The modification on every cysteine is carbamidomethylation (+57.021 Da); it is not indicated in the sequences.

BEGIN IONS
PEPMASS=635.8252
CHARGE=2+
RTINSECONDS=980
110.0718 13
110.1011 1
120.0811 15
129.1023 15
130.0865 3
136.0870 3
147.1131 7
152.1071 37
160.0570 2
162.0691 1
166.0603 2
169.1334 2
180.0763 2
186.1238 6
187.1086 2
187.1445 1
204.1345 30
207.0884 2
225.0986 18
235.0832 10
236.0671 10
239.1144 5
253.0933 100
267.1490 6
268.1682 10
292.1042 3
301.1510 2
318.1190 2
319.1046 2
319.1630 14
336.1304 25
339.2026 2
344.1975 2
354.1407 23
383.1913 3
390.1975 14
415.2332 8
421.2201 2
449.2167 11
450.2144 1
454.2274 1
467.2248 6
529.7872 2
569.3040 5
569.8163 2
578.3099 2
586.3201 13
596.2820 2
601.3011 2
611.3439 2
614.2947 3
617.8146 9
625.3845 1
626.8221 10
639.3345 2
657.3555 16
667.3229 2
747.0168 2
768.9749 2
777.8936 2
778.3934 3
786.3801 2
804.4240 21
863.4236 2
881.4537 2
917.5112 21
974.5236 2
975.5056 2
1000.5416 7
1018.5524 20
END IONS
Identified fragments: y1 +K 147.1131 | y2 +G 204.1345 | y3 +D 319.1630 | y4 +A 390.1975 | y5 +K(cr) 586.3201 | y6 +A 657.3555 | y7 +F 804.4240 | y8 +L 917.5112 | y9 +T 1018.5524 | y10^2 +H 578.3099 | b2 +DH 253.0933 | b3 +T 354.1407 | b4 +L 467.2248 | b5 +F 614.2947 | b7 +AK(cr) 881.4537 | y1-H2O 129.1023 | y1-NH3 130.0865 | y2-H2O 186.1238 | y2-NH3 187.1086 | y3-H2O 301.1510 | y9-H2O 1000.5416 | b2-H2O 235.0832 | b3-H2O 336.1304 | b4-H2O 449.2167 | b5-H2O 596.2820 | b6-H2O 667.3229 | a2 225.0986 | prec-H2O^2 626.8221 | int(HT) 239.1144 | int(AK(cr)) 268.1682 | int(AK(cr)A) 339.2026 | int(K(cr)AD) 383.1913 | int(FAK(cr)) 415.2332 | int(AK(cr)AD) 454.2274 | imm H 110.0718 | imm F 120.0811
Leading candidate: DHTLFAK(cr)ADGK 99%
Formula: C57H87N15O18
Matched intensity: 79%
Bond coverage: 10 of 10
Protein match: Large ribosomal subunit protein bL27 (rpmA, P0A7M0)
Location: 56-66
Measured neutral mass: 1269.636 Da

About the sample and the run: Species sampled: Escherichia coli. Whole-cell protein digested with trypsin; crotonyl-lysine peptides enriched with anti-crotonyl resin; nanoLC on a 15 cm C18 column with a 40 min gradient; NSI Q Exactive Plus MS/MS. Digested with trypsin. Tandem mass spectra were obtained by HCD.